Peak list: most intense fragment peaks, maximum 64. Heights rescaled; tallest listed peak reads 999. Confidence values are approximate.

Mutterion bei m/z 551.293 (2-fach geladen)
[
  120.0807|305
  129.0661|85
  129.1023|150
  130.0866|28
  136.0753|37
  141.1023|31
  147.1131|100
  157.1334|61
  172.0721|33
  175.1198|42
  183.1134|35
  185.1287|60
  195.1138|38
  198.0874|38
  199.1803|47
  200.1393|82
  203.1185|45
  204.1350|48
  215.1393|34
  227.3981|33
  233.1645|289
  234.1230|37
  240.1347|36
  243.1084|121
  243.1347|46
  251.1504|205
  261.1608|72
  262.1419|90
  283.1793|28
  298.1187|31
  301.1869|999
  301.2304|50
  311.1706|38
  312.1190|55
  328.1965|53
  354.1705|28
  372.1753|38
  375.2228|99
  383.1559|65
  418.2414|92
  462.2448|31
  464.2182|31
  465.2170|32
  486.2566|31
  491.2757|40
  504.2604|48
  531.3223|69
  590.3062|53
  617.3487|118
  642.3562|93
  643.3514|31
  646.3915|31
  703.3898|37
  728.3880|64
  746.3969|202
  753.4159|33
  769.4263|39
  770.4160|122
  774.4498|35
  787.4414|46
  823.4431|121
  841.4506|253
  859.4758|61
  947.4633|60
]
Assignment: AGNIELELDK
Est. probability: 99%
Mods: none
Elemental formula: C47H80N12O18
Calculated mass: 1100.5714 Da
Matched intensity: 27%
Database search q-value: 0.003
Neutral mass: 1100.571 Da
Stretches of unproven order: A1-G2
Labelled peaks:
[
  120.0807|305 none
  129.0661|85 b(2)
  129.1023|150 y(1)-H2O
  130.0866|28 y(1)-NH3
  136.0753|37 none
  141.1023|31 none
  147.1131|100 y(1)
  157.1334|61 none
  172.0721|33 none
  175.1198|42 none
  183.1134|35 none
  185.1287|60 none
  195.1138|38 none
  198.0874|38 none
  199.1803|47 none
  200.1393|82 none
  203.1185|45 none
  204.1350|48 none
  215.1393|34 none
  227.3981|33 none
  233.1645|289 none
  234.1230|37 none
  240.1347|36 none
  243.1084|121 b(3)
  243.1347|46 none
  251.1504|205 none
  261.1608|72 none
  262.1419|90 y(2)
  283.1793|28 none
  298.1187|31 none
  301.1869|999 none
  301.2304|50 none
  311.1706|38 none
  312.1190|55 none
  328.1965|53 none
  354.1705|28 none
  372.1753|38 ELE internal
  375.2228|99 y(3)
  383.1559|65 none
  418.2414|92 none
  462.2448|31 none
  464.2182|31 none
  465.2170|32 none
  486.2566|31 y(4)-H2O
  491.2757|40 none
  504.2604|48 y(4)
  531.3223|69 none
  590.3062|53 none
  617.3487|118 y(5)
  642.3562|93 none
  643.3514|31 none
  646.3915|31 none
  703.3898|37 none
  728.3880|64 y(6)-H2O
  746.3969|202 y(6)
  753.4159|33 none
  769.4263|39 none
  770.4160|122 none
  774.4498|35 none
  787.4414|46 none
  823.4431|121 none
  841.4506|253 y(7)-H2O
  859.4758|61 y(7)
  947.4633|60 none
]

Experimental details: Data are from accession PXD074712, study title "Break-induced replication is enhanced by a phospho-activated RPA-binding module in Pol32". Species listed for the study: Escherichia coli and Saccharomyces cerevisiae. Conditions of this sample: material: recombinant Trx-Pol32 RBM (aa 248-264) fusion protein expressed in E. coli; treatment: in vitro kinase reaction with TAP-tagged Cka2. The proteins underwent trypsin digestion. Acquired on Orbitrap Exploris 480 with HCD.